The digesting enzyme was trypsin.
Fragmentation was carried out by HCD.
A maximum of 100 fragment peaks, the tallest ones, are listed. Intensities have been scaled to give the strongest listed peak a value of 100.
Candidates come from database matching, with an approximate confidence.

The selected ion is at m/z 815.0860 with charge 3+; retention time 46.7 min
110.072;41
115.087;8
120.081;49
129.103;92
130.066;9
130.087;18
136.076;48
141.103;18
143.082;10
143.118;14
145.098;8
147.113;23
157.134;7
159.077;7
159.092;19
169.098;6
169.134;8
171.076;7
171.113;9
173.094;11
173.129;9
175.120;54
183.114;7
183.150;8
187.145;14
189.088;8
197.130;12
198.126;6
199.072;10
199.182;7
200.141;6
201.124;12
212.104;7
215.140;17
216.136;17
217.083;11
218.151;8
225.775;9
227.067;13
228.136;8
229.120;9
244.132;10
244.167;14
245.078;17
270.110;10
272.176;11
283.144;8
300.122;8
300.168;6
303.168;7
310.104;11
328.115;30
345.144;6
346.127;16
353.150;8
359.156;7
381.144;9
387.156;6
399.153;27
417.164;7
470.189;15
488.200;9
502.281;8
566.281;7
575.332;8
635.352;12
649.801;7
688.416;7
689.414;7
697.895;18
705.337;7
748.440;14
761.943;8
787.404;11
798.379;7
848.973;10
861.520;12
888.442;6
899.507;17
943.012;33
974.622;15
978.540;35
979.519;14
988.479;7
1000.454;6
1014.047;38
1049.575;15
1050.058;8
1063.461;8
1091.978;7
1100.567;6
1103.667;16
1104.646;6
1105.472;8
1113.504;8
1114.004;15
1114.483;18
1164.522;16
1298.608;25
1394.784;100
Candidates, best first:
  EDTAAASTSSKPGHELLLFEALR, 0.99
PTMs: none
Molecular formula: C106H171N29O37
Calculated mass: 2442.2391 Da
Neutral mass: 2442.236 Da
Order taken from the database: E1-D2, P12-H14, F19-L22
Marked peaks: {"y12": 1394.784, "y1": 175.120, "immonium F": 120.081, "immonium H": 110.072, "y19^2": 1014.047, "y18^2": 978.540, "y17^2": 943.012, "b3-H2O": 328.115, "b4-H2O": 399.153, "y12^2": 697.895, "int. SK": 216.136, "y16^2": 899.507, "b2": 245.078, "y9": 1103.667, "b3": 346.127, "y8": 974.622, "y20^2": 1049.575, "b5-H2O": 470.189, "y6": 748.440, "b2-H2O": 227.067, "y5": 635.352, "y7": 861.520, "int. TA": 173.094, "a2": 217.083, "int. AA": 143.082, "y15^2": 848.973, "int. TAA": 244.132, "b5": 488.200, "int. AA-CO": 115.087, "y13^2": 761.943, "int. ST": 189.088, "int. TA-CO": 145.098, "b4": 417.164, "int. ST-H2O": 171.076, "int. DTAA": 359.156, "int. AS": 159.077, "int. SSK": 303.168, "int. SK-H2O": 198.126}